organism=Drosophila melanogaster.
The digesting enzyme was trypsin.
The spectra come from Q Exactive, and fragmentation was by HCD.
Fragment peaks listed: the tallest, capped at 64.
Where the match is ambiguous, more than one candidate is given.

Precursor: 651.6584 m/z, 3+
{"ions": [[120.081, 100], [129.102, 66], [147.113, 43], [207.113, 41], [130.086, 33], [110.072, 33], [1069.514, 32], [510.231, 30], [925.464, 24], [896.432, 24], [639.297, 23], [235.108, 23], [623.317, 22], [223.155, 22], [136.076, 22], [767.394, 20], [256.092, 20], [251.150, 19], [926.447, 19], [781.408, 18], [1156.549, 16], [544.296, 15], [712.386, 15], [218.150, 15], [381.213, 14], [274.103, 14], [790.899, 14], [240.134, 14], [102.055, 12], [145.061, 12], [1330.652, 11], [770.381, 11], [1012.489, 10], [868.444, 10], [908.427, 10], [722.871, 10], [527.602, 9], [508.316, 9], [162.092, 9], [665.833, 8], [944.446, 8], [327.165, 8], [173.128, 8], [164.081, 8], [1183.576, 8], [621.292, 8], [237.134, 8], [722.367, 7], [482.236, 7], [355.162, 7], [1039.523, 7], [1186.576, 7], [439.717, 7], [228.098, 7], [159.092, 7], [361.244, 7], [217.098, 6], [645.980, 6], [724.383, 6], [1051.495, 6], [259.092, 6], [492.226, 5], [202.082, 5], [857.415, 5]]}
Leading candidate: N(deam)GTVHIFSSIEKEEYAK, 99%
Mods: deamidation on N1; Calculated mass: 1951.9527 Da; Intensity explained: 76%; Residues the ladder does not order: N1-T3
Assignments: 102.06 (imm. E); 110.07 (imm. H); 120.08 (imm. F); 129.10 (y1-H2O); 130.09 (y1-NH3); 136.08 (imm. Y); 145.06 (a2); 147.11 (y1); 207.11 (FS-CO internal); 217.10 (FS-H2O internal); 218.15 (y2); 223.16 (HI-CO internal); 235.11 (FS internal); 237.13 (VH internal); 251.15 (HI internal); 256.09 (b3-H2O); 259.09 (EE internal); 274.10 (b3); 355.16 (b4-H2O); 381.21 (y3); 439.72 (y7-H2O++); 482.24 (a5); 492.23 (b5-H2O); 510.23 (b5); 621.29 (y5-H2O); 623.32 (b6); 639.30 (y5); 645.98 (prec-NH3+++); 665.83 (y11++); 722.37 (b13++); 722.87 (b13++ isotope); 767.39 (y6); 770.38 (b7); 790.90 (y13++); 857.42 (b8); 896.43 (y7); 926.45 (b9-H2O); 944.45 (b9); 1039.52 (b10-H2O); 1183.58 (y10); 1186.58 (b11); 1330.65 (y11)